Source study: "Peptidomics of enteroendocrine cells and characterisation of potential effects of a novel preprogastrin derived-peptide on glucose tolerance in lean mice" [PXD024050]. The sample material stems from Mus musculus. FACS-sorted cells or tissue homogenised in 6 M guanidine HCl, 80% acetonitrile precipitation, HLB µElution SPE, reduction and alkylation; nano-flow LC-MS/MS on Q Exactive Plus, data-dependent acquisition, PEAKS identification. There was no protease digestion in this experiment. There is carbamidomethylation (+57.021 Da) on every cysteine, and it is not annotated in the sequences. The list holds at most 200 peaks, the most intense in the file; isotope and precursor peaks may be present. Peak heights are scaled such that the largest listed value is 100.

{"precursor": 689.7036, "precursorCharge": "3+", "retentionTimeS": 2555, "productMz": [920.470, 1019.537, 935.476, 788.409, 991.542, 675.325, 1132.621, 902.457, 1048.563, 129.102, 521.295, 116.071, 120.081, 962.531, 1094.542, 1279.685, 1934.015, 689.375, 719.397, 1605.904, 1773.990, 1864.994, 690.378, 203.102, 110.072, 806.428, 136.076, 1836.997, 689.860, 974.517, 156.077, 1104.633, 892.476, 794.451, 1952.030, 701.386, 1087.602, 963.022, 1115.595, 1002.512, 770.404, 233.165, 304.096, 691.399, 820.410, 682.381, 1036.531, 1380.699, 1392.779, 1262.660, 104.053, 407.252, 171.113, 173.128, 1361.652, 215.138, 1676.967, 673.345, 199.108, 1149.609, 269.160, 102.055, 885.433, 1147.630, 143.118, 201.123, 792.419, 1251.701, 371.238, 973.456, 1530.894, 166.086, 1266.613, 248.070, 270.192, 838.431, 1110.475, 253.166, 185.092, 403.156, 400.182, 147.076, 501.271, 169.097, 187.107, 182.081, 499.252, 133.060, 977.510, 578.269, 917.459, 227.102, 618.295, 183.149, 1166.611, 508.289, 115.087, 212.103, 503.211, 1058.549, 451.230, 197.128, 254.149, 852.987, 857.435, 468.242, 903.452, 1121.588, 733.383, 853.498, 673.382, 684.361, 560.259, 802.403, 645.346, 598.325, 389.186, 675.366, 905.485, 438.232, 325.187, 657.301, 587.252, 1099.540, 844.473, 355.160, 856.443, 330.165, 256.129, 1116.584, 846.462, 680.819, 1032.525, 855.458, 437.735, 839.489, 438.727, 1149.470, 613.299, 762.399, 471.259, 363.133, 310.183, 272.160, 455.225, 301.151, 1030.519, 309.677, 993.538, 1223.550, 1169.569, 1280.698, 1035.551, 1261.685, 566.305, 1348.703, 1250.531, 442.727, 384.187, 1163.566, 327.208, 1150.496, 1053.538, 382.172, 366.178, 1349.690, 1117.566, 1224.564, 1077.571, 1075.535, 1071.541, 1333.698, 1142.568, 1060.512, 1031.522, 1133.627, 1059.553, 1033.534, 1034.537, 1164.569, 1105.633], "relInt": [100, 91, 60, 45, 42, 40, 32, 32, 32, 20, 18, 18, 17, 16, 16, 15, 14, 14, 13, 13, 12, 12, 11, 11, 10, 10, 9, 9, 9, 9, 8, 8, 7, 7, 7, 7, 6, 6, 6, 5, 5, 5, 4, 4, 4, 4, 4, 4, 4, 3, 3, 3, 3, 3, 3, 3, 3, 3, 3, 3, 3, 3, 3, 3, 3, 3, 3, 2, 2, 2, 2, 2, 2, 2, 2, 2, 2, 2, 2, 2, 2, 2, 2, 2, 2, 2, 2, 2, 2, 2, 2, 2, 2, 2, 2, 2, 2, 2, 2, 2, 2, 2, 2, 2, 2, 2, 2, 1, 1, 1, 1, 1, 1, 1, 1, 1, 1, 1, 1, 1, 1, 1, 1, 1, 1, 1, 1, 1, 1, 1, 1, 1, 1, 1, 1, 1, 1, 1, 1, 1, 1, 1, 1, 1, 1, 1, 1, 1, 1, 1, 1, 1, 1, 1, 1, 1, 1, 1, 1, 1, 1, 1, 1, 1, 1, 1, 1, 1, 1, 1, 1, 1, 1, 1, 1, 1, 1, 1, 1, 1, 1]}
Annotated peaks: 116.071 = y(1); 203.102 = y(2); 363.133 = y(3); 675.325 = y(6); 788.409 = y(7); 935.476 = y(8); 468.242 = y(8)++; 1048.563 = y(9); 1147.630 = y(10); 1261.685 = y(11); 1348.703 = y(12); 977.510 = y(17)++; 270.192 = b(2); 407.252 = b(3); 521.295 = b(4); 309.677 = b(5)++; 719.397 = b(6); 806.428 = b(7); 920.470 = b(8); 1019.537 = b(9); 1132.621 = b(10); 1279.685 = b(11); 1392.779 = b(12); 1605.904 = b(14); 852.987 = b(15)++; 1864.994 = b(16); 1952.030 = b(17); 185.092 = y(2)-H2O; 770.404 = y(7)-H2O; 917.459 = y(8)-H2O; 253.166 = b(2)-NH3; 701.386 = b(6)-H2O; 902.457 = b(8)-H2O; 1002.512 = b(9)-NH3; 501.271 = b(9)-H2O++; 1115.595 = b(10)-NH3; 1262.660 = b(11)-NH3; 794.451 = b(14)-H2O++; 844.473 = b(15)-NH3++; 1934.015 = b(17)-H2O; 691.399 = a(6); 892.476 = a(8); 991.542 = a(9); 1104.633 = a(10); 1251.701 = a(11); 1836.997 = a(16); 143.118 = int(LG-CO); 171.113 = int(LG); 199.108 = int(PT); 212.103 = int(NP); 248.070 = int(CS); 301.151 = int(SNV); 400.182 = int(NPTS); 499.252 = int(PTSNV); 110.072 = Imm-H; 120.081 = Imm-F; 1105.633 = a(10) iso1; 1133.627 = b(10) iso1; 1280.698 = b(11) iso1
Rank 1: IRHNPTSNVLFLGRVCSP
Probability correct: 99%
Mods: only the fixed ones
Monoisotopic mass: 2066.0844 Da
Precursor mass error: +2.2 ppm
Matched intensity: 71%
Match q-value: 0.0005
Protein match: Leukocyte elastase inhibitor A (Serpinb1a, Q9D154)
Protein positions: 362-379
Taxon: Mus musculus
Measured neutral mass: 2066.089 Da
Order not shown by the fragments: G13-R14